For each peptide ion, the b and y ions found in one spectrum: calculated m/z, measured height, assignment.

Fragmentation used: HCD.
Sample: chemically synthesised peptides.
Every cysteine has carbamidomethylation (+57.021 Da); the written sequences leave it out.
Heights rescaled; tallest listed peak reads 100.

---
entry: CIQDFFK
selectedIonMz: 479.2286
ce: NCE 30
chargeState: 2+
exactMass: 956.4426
mzs: [147.113, 274.122, 294.181, 402.181, 441.250, 517.208, 556.277, 684.335, 797.419]
intensities: [37, 23, 31, 7, 27, 12, 38, 100, 22]
ion: ["y(1)", "b(2)", "y(2)", "b(3)", "y(3)", "b(4)", "y(4)", "y(5)", "y(6)"]

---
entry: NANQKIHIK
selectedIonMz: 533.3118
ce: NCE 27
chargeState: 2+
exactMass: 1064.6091
mzs: [147.113, 186.087, 260.197, 300.130, 383.750, 397.256, 403.717, 428.189, 440.772, 460.259, 476.290, 510.340, 556.284, 638.435, 669.368, 766.493, 806.427, 880.536, 919.511, 951.573]
intensities: [73, 63, 72, 15, 3, 62, 73, 22, 100, 52, 91, 46, 10, 42, 36, 34, 62, 70, 48, 3]
ion: ["y(1)", "b(2)", "y(2)", "b(3)", "y(6)(2+)", "y(3)", "b(7)(2+)", "b(4)", "y(7)(2+)", "b(8)(2+)", "y(8)(2+)", "y(4)", "b(5)", "y(5)", "b(6)", "y(6)", "b(7)", "y(7)", "b(8)", "y(8)"]

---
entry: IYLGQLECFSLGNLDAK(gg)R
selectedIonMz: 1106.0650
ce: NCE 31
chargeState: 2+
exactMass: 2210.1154
mzs: [175.119, 277.155, 390.239, 417.257, 447.260, 488.294, 575.319, 603.321, 688.403, 697.846, 716.405, 762.367, 817.445, 818.909, 830.448, 882.939, 887.469, 911.449, 967.991, 977.476, 1000.553, 1049.523, 1087.585, 1124.544, 1211.577, 1234.654, 1394.684, 1523.727, 1636.811, 1764.870, 1821.891, 1934.975]
intensities: [24, 73, 13, 13, 6, 47, 28, 32, 14, 2, 19, 2, 12, 7, 19, 4, 100, 21, 20, 6, 43, 11, 83, 3, 3, 43, 58, 52, 26, 3, 10, 3]
ion: ["y(1)", "b(2)", "b(3)", "y(2)", "b(4)", "y(3)", "b(5)", "y(4)", "b(6)", "y(11)(2+)", "y(5)", "y(12)(2+)", "b(7)", "y(13)(2+)", "y(6)", "y(14)(2+)", "y(7)", "y(15)(2+)", "y(16)(2+)", "b(8)", "y(8)", "y(17)(2+)", "y(9)", "b(9)", "b(10)", "y(10)", "y(11)", "y(12)", "y(13)", "y(14)", "y(15)", "y(16)"]

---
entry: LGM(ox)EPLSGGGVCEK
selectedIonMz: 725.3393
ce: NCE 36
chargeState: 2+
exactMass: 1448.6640
mzs: [147.113, 171.113, 276.155, 318.148, 436.186, 447.191, 502.247, 535.254, 544.244, 592.276, 649.297, 657.328, 706.319, 793.351, 858.403, 906.435, 1003.488, 1132.530]
intensities: [6, 11, 7, 32, 39, 9, 8, 6, 2, 11, 15, 2, 38, 61, 1, 21, 100, 10]
ion: ["y(1)", "b(2)", "y(2)", "b(3)", "y(3)", "b(4)", "y(10)(2+)", "y(4)", "b(5)", "y(5)", "y(6)", "b(6)", "y(7)", "y(8)", "b(9)", "y(9)", "y(10)", "y(11)"]

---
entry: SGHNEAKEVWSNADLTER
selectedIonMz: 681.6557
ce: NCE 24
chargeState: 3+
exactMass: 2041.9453
mzs: [282.120, 427.194, 476.728, 518.293, 546.259, 569.767, 596.242, 613.283, 633.320, 660.315, 670.305, 704.357, 705.823, 763.337, 818.400, 881.424, 905.432, 952.448, 1091.512]
intensities: [33, 17, 67, 17, 33, 67, 17, 33, 67, 33, 33, 50, 33, 33, 67, 67, 100, 50, 50]
ion: ["b(3)", "b(8)(2+)", "b(9)(2+)", "y(4)", "y(9)(2+)", "b(10)(2+)", "b(6)", "b(11)(2+)", "y(5)", "y(11)(2+)", "b(12)(2+)", "y(6)", "b(13)(2+)", "b(14)(2+)", "y(7)", "y(15)(2+)", "y(8)", "b(9)", "y(9)"]

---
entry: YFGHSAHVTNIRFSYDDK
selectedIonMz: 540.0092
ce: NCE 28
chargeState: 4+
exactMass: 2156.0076
mzs: [147.113, 262.140, 311.139, 368.160, 400.677, 450.212, 498.916, 500.735, 522.261, 551.606, 557.757, 579.283, 597.292, 616.299, 629.807, 632.632, 663.289, 665.322, 670.975, 679.341, 747.870, 765.884, 774.330, 783.389, 800.347, 809.400, 826.905, 997.479]
intensities: [13, 53, 10, 2, 12, 4, 4, 2, 2, 4, 1, 4, 16, 100, 19, 22, 2, 70, 4, 16, 10, 2, 2, 8, 4, 2, 19, 6]
ion: ["y(1)", "y(2)", "b(2)", "b(3)", "b(7)(2+)", "b(8)(2+)", "y(12)(3+)", "b(9)(2+)", "y(8)(2+)", "y(14)(3+)", "b(10)(2+)", "y(9)(2+)", "y(15)(3+)", "y(16)(3+)", "y(10)(2+)", "b(16)(3+)", "b(6)", "y(17)(3+)", "b(17)(3+)", "y(11)(2+)", "y(12)(2+)", "b(13)(2+)", "y(6)", "y(13)(2+)", "b(7)", "b(14)(2+)", "y(14)(2+)", "y(17)(2+)"]

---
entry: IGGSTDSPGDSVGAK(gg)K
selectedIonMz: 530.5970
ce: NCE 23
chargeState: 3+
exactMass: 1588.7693
mzs: [147.113, 171.113, 228.134, 259.158, 308.692, 315.166, 352.208, 389.251, 409.722, 416.214, 460.288, 486.759, 517.309, 530.275, 587.789, 616.378, 618.273, 638.312, 681.828, 703.410, 710.339, 722.339, 738.850, 772.347, 818.437, 875.458, 887.374, 972.511, 974.406]
intensities: [2, 9, 2, 3, 6, 2, 5, 4, 2, 1, 8, 25, 100, 18, 3, 11, 9, 8, 6, 8, 30, 1, 70, 2, 2, 4, 8, 4, 18]
ion: ["y(1)", "b(2)", "b(3)", "y(4)(2+)", "y(5)(2+)", "b(4)", "y(6)(2+)", "y(2)", "y(7)(2+)", "b(5)", "y(3)", "y(9)(2+)", "y(4)", "y(10)(2+)", "y(11)(2+)", "y(5)", "b(7)", "y(12)(2+)", "y(13)(2+)", "y(6)", "y(14)(2+)", "b(15)(2+)", "y(15)(2+)", "b(9)", "y(7)", "y(8)", "b(10)", "y(9)", "b(11)"]

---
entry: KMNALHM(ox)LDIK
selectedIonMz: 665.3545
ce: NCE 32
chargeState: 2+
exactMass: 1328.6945
mzs: [147.113, 260.143, 260.197, 374.186, 375.224, 421.704, 445.223, 478.246, 478.765, 488.308, 535.760, 558.307, 592.302, 601.307, 635.343, 695.366, 772.402, 842.401, 885.486, 955.485, 956.523, 1070.512, 1183.596, 1201.607]
intensities: [51, 8, 100, 5, 10, 8, 5, 5, 3, 10, 54, 13, 10, 15, 10, 15, 23, 3, 10, 5, 8, 46, 8, 13]
ion: ["y(1)", "b(2)", "y(2)", "b(3)", "y(3)", "b(7)(2+)", "b(4)", "b(8)(2+)", "y(8)(2+)", "y(4)", "b(9)(2+)", "b(5)", "b(10)(2+)", "y(10)(2+)", "y(5)", "b(6)", "y(6)", "b(7)", "y(7)", "b(8)", "y(8)", "b(9)", "b(10)", "y(10)"]

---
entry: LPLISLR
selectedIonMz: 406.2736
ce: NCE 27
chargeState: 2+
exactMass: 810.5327
mzs: [175.119, 211.144, 288.203, 324.228, 349.732, 375.235, 488.319, 601.403, 698.456]
intensities: [2, 23, 1, 5, 100, 16, 44, 46, 25]
ion: ["y(1)", "b(2)", "y(2)", "b(3)", "y(6)(2+)", "y(3)", "y(4)", "y(5)", "y(6)"]

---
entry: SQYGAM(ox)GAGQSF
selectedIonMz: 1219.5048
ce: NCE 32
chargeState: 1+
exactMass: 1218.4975
mzs: [166.086, 216.098, 253.118, 379.161, 381.177, 436.183, 438.198, 507.220, 509.235, 566.257, 654.255, 711.277, 713.292, 782.314, 784.329, 839.335, 841.351, 967.394, 1004.414]
intensities: [14, 100, 18, 30, 17, 29, 13, 75, 8, 29, 35, 27, 44, 31, 9, 22, 12, 6, 16]
ion: ["y(1)", "b(2)", "y(2)", "b(3)", "y(3)", "b(4)", "y(4)", "b(5)", "y(5)", "y(6)", "b(6)", "b(7)", "y(7)", "b(8)", "y(8)", "b(9)", "y(9)", "b(10)", "y(10)"]